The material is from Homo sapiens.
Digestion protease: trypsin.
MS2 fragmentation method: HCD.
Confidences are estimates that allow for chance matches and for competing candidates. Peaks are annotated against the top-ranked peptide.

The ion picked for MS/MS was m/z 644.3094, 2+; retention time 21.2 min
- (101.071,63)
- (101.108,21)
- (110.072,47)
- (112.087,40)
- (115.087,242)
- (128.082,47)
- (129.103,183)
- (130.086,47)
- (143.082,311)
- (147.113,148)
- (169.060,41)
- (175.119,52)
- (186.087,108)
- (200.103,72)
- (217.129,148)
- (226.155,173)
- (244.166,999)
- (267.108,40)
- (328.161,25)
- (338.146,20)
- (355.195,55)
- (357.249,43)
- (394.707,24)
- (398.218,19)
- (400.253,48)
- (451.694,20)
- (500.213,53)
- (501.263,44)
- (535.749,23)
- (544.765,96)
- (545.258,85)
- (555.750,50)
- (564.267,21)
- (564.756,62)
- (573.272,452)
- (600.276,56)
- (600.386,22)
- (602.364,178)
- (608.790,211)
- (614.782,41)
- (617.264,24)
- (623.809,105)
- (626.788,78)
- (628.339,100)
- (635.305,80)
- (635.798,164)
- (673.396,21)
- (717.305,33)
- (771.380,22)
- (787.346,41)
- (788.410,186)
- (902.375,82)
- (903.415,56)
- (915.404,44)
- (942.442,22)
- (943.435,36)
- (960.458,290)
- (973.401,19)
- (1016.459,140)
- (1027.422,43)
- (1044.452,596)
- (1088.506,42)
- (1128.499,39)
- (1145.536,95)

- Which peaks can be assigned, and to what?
  244.166 [y2], 1044.452 [b10], 573.272 [y10^2], 143.082 [b2], 960.458 [y8], 115.087 [a2], 608.790 [y11^2], 788.410 [y6], 129.103 [y1-H2O], 226.155 [y2-H2O], 635.798 [p-NH3^2], 147.113 [y1], 1016.459 [a10], 186.087 [int(GQ)], 544.765 [y9^2], 1145.536 [y10], 635.305 [p-H2O^2], 200.103 [b3], 101.071 [imm Q], 564.756 [y10-NH3^2], 600.276 [y11-NH3^2], 355.195 [y3-H2O], 500.213 [b6], 130.086 [y1-NH3], 501.263 [y4], 915.404 [b9], 1027.422 [b10-NH3], 1088.506 [y9], 787.346 [b8], 112.087 [imm R-NH3], 1128.499 [y10-NH3], 943.435 [y8-NH3], 328.161 [b4], 394.707 [y6^2], 535.749 [y9-H2O^2], 771.380 [y6-NH3], 942.442 [y8-H2O], 101.108 [imm K], 564.267 [y10-H2O^2]

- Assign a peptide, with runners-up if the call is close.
  AAGQGDMRQEPK
Probability correct: 99%